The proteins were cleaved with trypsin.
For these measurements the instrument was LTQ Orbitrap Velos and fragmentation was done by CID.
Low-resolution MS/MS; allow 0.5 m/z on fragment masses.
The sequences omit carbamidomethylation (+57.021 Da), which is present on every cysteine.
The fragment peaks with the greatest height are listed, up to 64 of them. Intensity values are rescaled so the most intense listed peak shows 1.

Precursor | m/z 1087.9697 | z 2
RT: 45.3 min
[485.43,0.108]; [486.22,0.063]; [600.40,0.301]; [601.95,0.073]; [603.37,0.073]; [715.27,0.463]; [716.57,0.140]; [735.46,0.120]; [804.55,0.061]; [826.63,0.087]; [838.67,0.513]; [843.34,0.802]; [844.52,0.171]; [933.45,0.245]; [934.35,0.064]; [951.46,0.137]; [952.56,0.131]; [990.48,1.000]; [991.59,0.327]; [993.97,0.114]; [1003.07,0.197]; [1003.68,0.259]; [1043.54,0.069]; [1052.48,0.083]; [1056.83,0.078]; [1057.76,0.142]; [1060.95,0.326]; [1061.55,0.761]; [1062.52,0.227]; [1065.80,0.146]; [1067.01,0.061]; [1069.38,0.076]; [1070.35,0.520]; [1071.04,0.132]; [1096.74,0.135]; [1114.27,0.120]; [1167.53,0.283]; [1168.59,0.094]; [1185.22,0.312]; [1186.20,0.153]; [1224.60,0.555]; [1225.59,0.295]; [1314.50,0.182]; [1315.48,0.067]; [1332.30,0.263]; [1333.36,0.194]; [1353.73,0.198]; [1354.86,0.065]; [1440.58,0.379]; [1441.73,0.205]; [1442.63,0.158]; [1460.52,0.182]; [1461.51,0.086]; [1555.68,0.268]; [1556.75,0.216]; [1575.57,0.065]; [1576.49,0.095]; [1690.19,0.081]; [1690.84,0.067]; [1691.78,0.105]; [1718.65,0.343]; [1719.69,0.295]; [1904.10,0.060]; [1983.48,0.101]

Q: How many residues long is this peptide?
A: Peptide length = 18 residues.

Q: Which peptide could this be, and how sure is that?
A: VATGQYDSEYAFQDDFYR, probability 99%

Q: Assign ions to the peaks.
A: y7 (990.48) | y6 (843.34) | y8 (1061.55) | y9 (1224.60) | y5 (715.27) | y11 (1440.58) | y13 (1718.65) | y7+i (991.59) | b11 (1185.22) | y4 (600.40) | y9+i (1225.59) | y13+i (1719.69) | b11-H2O (1167.53) | y12 (1555.68) | b9-H2O (933.45) | y8+i (1062.52) | y12+i (1556.75) | y11+i (1441.73) | y10 (1353.73) | y16^2 (1003.07) | b13 (1460.52) | b12-H2O (1314.50) | y6+i (844.52) | b11+i (1186.20) | b9 (951.46) | b10 (1114.27) | b7 (735.46) | y16-H2O^2 (993.97) | y3 (485.43) | b11-H2O+i (1168.59) | b13+i (1461.51) | b6-NH3 (603.37) | y8-H2O (1043.54) | b15 (1690.84) | y10+i (1354.86) | b14 (1575.57) | b8-H2O (804.55)

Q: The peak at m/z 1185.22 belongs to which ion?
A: At m/z 1185.22 the ion is b11, which denotes the first 11 residues (VATGQYDSEYA), charge 1+.

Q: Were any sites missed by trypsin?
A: None.

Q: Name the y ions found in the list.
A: y3, y4, y5, y6, y7, y8, y9, y10, y11, y12, y13 and y16.